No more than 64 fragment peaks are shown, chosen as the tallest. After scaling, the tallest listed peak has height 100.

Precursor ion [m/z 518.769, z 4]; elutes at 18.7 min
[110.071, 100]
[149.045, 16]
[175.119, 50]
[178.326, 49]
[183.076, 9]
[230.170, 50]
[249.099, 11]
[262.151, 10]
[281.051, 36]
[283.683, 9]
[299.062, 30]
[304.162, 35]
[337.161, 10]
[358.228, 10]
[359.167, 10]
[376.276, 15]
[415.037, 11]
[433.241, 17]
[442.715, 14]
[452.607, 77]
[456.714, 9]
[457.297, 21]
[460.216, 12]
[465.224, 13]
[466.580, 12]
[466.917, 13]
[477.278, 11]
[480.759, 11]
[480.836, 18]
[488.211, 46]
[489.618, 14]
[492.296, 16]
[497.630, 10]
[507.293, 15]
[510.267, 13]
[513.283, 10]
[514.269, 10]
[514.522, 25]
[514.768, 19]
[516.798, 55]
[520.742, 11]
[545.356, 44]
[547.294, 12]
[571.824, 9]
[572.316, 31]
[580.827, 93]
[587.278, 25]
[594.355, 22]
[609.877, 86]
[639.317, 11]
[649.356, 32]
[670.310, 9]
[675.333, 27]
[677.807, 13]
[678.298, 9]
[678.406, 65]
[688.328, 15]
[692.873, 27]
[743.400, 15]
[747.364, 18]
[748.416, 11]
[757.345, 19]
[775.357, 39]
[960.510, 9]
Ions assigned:
175.119	y1
304.162	y2
675.333	y5
516.798	y6++
580.827	y7++
649.356	y8++
433.241	y8+++
692.873	y9++
743.400	y10++
359.167	b3
488.211	b4
587.278	b5
688.328	b6
775.357	b7
456.714	b8++
520.742	b9++
466.580	b10+++
547.294	b12+++
571.824	y7-H2O++
572.316	y7-NH3++
670.310	b6-H2O
757.345	b7-H2O
460.216	a4
747.364	a7
514.269	p-H2O++++
110.071	imm. H
230.170	intact tag
466.917	b10+++ 13C
Assignment: SRDEVTSHQK[TMT6plex]LEEER (confident)
Modified residues: a TMT 6/10/11-plex tag on K10
Explained intensity: 51%
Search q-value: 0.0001
From protein: CAP-Gly domain-containing linker protein 1 (CLIP1, P30622)
Protein positions: 1189-1203
Stretches of unproven order: S1-D3, L11-E12

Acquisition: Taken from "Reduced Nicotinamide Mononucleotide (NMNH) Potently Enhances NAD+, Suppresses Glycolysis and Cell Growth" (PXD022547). The sample material stems from Homo sapiens. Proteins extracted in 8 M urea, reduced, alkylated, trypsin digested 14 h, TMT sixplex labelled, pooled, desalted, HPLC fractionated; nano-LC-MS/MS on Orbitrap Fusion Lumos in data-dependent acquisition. Sample conditions: material: cultured cells. The protease here was trypsin. The instrument was Orbitrap Fusion Lumos, and the fragmentation method was HCD.